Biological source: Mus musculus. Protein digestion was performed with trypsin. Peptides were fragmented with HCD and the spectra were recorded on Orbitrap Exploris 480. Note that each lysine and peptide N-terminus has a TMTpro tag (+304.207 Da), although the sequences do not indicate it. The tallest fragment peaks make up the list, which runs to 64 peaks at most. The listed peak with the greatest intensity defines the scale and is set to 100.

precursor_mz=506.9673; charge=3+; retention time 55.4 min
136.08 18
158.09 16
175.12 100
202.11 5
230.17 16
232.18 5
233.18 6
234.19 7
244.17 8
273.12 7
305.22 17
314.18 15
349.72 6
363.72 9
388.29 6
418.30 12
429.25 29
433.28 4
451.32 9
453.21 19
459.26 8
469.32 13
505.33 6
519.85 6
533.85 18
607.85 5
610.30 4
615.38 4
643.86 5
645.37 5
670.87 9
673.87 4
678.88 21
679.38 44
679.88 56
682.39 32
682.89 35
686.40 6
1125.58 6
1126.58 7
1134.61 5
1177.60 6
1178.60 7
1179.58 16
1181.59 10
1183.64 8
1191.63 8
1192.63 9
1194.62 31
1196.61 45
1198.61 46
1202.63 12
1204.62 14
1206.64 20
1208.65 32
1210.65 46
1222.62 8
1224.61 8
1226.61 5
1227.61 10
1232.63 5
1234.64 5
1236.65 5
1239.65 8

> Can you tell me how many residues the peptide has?
The peptide is 7 residues long.

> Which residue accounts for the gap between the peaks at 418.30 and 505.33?
Taking the difference yields 87.03, in agreement with serine (S), residue mass 87.03.

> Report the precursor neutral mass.
It is 1517.880 Da, since (m/z − 1.00728) × 3 gives that value.

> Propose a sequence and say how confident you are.
- LSKEYDR (99%)

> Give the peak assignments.
136.08 is Imm-Y | 158.09 is y1-17 | 175.12 is y1 | 273.12 is y2-17 | 305.22 is tag ion | 418.30 is b1 | 453.21 is y3 | 469.32 is b3(2+) | 505.33 is b2 | 533.85 is b4(2+) | 615.38 is b5(2+)